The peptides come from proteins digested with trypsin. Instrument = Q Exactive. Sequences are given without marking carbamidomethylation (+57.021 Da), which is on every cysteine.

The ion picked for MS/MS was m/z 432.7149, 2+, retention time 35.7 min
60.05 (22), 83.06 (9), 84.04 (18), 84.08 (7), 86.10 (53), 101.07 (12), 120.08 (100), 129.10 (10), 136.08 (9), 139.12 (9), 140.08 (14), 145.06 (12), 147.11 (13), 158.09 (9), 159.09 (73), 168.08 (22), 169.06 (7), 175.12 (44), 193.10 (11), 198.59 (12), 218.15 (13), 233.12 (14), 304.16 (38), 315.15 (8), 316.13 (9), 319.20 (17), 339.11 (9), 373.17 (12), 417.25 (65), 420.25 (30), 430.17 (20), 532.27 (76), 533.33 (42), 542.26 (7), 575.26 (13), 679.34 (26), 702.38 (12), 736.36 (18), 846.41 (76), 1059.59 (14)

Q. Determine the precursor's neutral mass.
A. It is 863.415 Da, since (m/z − 1.00728) × 2 gives that value.

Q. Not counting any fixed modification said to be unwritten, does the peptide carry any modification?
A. Modifications to report: none.

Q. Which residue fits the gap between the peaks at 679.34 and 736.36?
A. Gap of 57.02 observed, consistent with residue mass 57.02 for glycine (G).

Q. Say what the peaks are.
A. imm(E-H2O) (84.04), imm(L/I) (86.10), a1 (101.07), imm(F) (120.08), a2 (158.09), b2-H2O (168.08), b2-NH3 (169.06), y1 (175.12), y2 (304.16), b3-H2O (315.15), b3-NH3 (316.13), y3 (417.25), b4-H2O (430.17), y4 (532.27), y5 (679.34), y6 (736.36)

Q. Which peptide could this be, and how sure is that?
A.
1. QGFDIER | almost certain

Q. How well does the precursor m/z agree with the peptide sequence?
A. From the calculated m/z, 432.7141, an error of +1.8 ppm follows.

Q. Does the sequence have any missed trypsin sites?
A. No, none.